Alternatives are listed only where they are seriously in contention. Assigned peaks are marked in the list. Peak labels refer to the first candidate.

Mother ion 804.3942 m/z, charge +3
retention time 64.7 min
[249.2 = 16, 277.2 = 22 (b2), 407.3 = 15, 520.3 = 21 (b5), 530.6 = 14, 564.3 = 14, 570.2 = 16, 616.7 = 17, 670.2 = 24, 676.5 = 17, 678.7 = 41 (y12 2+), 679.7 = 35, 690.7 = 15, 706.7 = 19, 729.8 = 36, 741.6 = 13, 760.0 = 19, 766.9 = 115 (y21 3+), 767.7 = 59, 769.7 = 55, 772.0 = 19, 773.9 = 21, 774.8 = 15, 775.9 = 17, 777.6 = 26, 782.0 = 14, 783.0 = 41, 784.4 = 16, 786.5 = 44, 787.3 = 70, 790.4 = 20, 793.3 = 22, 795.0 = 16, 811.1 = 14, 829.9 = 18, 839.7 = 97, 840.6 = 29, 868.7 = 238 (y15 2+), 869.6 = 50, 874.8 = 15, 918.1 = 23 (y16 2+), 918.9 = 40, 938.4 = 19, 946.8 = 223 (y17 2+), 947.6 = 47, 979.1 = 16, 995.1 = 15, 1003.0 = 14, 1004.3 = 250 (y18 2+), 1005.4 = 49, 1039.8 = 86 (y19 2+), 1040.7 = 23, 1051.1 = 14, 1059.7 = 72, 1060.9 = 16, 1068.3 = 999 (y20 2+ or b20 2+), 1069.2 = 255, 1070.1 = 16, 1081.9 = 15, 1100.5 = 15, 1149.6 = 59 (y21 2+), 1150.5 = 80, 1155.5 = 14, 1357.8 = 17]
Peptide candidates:
1. IYGADGVDYTPEADKEIANLEK: 99%
Molecular formula: C106H163N25O39 | Error: +2.8 ppm | Backbone bonds with an ion: 8 of 21 | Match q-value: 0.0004 | From protein: Formate--tetrahydrofolate ligase (fhs, Q189R2) | Location: 457-478 | Species: Clostridioides difficile | Precursor neutral mass: 2410.161 Da | Order not fixed by the main ion series: D8-T10, P11-K22

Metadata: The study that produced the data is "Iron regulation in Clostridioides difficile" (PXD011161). Species of origin: Clostridioides difficile 050-P50-2011. The study examines how Clostridioides difficile adapts to iron limitation and what role the ferric uptake regulator Fur plays, using transcriptomics, proteomics and metabolomics. Wild type and a fur mutant were grown in minimal medium with low (0.2 µM) or high (15 µM) iron and harvested in exponential phase. The protease here was trypsin. Instrument = LTQ Orbitrap Elite; fragmentation = CID. Fragments were measured at unit resolution, so match them within 0.5 m/z.